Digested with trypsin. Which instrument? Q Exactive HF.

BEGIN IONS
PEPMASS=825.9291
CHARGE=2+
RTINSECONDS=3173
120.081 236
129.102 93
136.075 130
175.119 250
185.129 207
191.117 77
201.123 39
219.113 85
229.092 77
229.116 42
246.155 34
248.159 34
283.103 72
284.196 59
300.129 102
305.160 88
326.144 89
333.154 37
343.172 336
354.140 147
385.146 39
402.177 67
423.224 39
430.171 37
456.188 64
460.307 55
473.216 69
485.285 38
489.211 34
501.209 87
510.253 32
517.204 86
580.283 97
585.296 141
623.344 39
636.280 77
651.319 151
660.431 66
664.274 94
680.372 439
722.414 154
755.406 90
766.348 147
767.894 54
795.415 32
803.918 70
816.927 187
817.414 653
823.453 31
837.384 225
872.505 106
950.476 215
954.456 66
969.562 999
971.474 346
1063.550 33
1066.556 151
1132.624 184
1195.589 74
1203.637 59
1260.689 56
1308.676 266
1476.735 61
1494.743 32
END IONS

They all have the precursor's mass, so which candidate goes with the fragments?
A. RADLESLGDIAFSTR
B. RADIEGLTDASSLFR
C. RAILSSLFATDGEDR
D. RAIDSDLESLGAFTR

Final answer: B, RADIEGLTDASSLFR.

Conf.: 99%
Assignments:
p-NH3 2+	817.414
y6	680.372
b9	971.474
b3	343.172
y12	1308.676
y1	175.119
imm. F	120.081
p-H2O 2+	816.927
y10	1066.556
b5	585.296
b7	755.406
b3-NH3	326.144
y2-NH3	305.160
y11	1195.589
b9-NH3	954.456
b14	1476.735
int(DI)	229.116
int(SL)	201.123
y14	1494.743
Probable co-eluting peptide: FANGGAYPPDLSLVTK [z=2] - b2 219.113, y2 248.159, b3 333.154, y6 660.431, y8 872.505, y9 969.562, y10 1132.624, y12 1260.689